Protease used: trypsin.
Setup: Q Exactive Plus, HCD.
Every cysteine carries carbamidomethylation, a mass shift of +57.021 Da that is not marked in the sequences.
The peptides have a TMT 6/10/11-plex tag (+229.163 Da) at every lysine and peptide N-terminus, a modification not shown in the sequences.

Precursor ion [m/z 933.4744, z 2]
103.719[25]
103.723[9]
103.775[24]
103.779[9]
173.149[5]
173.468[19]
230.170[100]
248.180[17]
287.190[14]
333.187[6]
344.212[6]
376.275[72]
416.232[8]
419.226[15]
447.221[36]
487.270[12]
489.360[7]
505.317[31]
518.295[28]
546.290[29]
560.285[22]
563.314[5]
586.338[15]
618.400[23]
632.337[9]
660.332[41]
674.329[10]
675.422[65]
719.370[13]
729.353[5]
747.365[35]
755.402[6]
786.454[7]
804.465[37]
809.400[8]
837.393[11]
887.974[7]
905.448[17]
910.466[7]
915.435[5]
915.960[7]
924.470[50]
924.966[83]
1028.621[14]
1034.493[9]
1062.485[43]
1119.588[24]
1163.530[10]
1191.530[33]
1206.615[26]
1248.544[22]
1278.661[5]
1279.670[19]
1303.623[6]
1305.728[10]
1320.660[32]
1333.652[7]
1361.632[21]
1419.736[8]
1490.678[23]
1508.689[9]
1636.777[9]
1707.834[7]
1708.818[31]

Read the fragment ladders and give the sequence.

The uncharged mass of the precursor at m/z 933.4744 (2+) is 1864.934 Da.

y series, reading in from the C-terminus, initial value water plus a proton (19.018):
y1 376.275: +357.257 = K(+229.16)
y2 505.317: +129.042 = E
y3 618.400: +113.083 = L/I
y4 675.422: +57.022 = G
y5 804.465: +129.043 = E
y7 1119.588: +315.123 = a mass that would fit E + W
y8 1206.615: +87.027 = S
y9 1320.660: +114.045 = N
y10 1419.736: +99.076 = V
How far from the last y ion to MH+? 446.21 = a mass that would fit C(+57.02) + G, after taking off the terminal +229.16

Here is the b series, read from the N-terminus and starting from a proton (1.007):
b1 287.190: +286.183 = G with the terminal +229.16
b2 447.221: +160.031 = C(+57.02)
b3 546.290: +99.069 = V
b4 660.332: +114.042 = N
b5 747.365: +87.033 = S
b7 1062.485: +315.120 = a mass that would fit E + W
b8 1191.530: +129.045 = E
b9 1248.544: +57.014 = G
b10 1361.632: +113.088 = L/I
b11 1490.678: +129.046 = E
Remaining mass between the last b ion and MH+ - H2O: 357.25 = K(+229.16)

The steps fix GCVNS<315.120>EGLEK, where a mass stands for residues that they leave open. Leu and Ile weigh the same, so both are written L.

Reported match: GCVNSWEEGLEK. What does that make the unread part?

WE accounts for the 315.120 gap (calc. 315.122).
The whole peptide comes to 1864.939 Da, against 1864.934 measured.

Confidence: 99%
Matched peaks:
376.28 → y1
505.32 → y2
618.40 → y3
675.42 → y4
804.47 → y5
1119.59 → y7
1206.62 → y8
1320.66 → y9
1419.74 → y10
287.19 → b1
447.22 → b2
546.29 → b3
660.33 → b4
747.37 → b5
1062.49 → b7
1191.53 → b8
1248.54 → b9
1361.63 → b10
1490.68 → b11
786.45 → y5-H2O
1303.62 → y9-NH3
729.35 → b5-H2O
915.44 → b6-H2O
419.23 → a2
518.30 → a3
632.34 → a4
719.37 → a5
1034.49 → a7
1163.53 → a8
924.47 → precursor-H2O 2+
924.97 → precursor-NH3 2+
230.17 → tag ion